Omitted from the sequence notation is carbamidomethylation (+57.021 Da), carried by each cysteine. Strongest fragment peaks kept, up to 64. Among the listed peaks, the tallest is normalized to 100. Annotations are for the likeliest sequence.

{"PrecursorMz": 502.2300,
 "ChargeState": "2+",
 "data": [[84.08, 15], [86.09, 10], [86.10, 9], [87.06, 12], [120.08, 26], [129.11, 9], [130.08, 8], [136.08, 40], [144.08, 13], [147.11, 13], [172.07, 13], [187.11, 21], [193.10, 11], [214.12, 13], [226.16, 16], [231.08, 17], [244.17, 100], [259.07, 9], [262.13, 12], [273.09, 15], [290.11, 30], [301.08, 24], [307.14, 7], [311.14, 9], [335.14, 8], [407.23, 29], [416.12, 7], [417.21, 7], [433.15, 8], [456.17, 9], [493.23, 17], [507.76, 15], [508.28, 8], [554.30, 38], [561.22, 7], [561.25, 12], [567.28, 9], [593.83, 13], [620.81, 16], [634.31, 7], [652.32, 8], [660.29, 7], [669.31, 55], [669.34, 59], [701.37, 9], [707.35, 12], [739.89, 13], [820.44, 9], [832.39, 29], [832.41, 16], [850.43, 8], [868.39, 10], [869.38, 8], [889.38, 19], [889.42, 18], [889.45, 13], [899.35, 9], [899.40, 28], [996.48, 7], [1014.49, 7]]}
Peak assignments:
y1 +K 147.11
y2 +P 244.17
y3 +Y 407.23
y4 +F 554.30
y5 +D 669.34
y6 +Y 832.39
y7 +G 889.42
b2 +NG 172.07
b3 +Y 335.14
y2-18 226.16
b4-17 433.15
a1 87.06
a2 144.08
a3 307.14
p-18(2+) 493.23
immonium K-17 84.08
immonium F 120.08
immonium Y 136.08
Suggested sequence: NGYDFYPK [0.99]
PTMs: none
Formula: C48H62N10O14
Bonds covered: 7 of 7
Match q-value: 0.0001

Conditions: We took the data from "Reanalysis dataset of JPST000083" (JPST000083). Biological source: Homo sapiens. Recorded for this sample: strain: 414C2 induced pluripotent stem cell line; material: cells. Protease used: trypsin. The instrument in this experiment was TripleTOF 5600.